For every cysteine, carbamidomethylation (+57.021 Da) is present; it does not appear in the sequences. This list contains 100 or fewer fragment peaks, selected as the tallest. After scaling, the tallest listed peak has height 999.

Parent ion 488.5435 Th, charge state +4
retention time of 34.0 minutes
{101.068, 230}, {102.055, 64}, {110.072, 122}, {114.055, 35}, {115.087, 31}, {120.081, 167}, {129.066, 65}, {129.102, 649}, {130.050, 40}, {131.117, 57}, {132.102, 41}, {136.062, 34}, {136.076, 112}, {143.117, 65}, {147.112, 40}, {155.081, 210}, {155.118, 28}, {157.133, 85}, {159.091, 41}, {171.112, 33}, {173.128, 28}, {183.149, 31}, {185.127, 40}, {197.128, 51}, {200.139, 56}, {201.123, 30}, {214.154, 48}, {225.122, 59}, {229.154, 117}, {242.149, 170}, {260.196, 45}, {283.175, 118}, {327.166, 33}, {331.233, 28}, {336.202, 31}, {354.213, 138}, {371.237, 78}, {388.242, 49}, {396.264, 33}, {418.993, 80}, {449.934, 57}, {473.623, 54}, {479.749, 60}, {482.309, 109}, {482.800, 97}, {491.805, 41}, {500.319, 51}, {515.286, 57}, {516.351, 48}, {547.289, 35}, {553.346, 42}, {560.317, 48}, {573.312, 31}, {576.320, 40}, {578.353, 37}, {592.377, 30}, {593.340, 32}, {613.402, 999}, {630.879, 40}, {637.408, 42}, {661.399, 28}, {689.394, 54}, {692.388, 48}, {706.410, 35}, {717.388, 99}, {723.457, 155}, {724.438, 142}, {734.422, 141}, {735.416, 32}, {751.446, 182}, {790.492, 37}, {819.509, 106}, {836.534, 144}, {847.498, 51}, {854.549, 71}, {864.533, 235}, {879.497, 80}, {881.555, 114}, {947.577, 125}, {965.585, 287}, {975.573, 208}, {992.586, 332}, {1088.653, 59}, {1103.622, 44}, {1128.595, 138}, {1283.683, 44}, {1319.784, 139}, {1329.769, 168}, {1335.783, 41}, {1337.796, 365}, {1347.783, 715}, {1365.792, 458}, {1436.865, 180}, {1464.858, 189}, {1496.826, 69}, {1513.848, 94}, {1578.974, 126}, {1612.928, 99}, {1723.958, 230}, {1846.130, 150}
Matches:
1) GLAMKLQNLQLQPGKAKL - 0.99
Theoretical neutral mass: 1950.1448 Da; Precursor error: +0.0 ppm; Share of listed intensity explained: 27%; Backbone bonds with an ion: 13 of 17; Source protein: Sterol carrier protein 2 (Scp2, P32020); Residues whose order the peaks leave open: K5-L6, Q7-L9, G14-K15
Matched peaks: 613.40 -> y6, 1337.80 -> y12, 965.59 -> y9-NH3, 242.15 -> b3, 724.44 -> y7-NH3, 354.21 -> internal PGKA, 1578.97 -> y14, 947.58 -> y17++, 283.18 -> internal PGK, 482.31 -> internal PGKAK, 371.24 -> y7++, 854.55 -> y8, 143.12 -> a2, 516.35 -> y5, 214.15 -> a3, 260.20 -> y2, 491.81 -> y9++, 132.10 -> y1, 171.11 -> b2, 331.23 -> y3

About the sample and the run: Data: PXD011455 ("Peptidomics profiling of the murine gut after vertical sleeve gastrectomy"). Species: Mus musculus. No protease was added before measurement. The measurements were made on Q Exactive.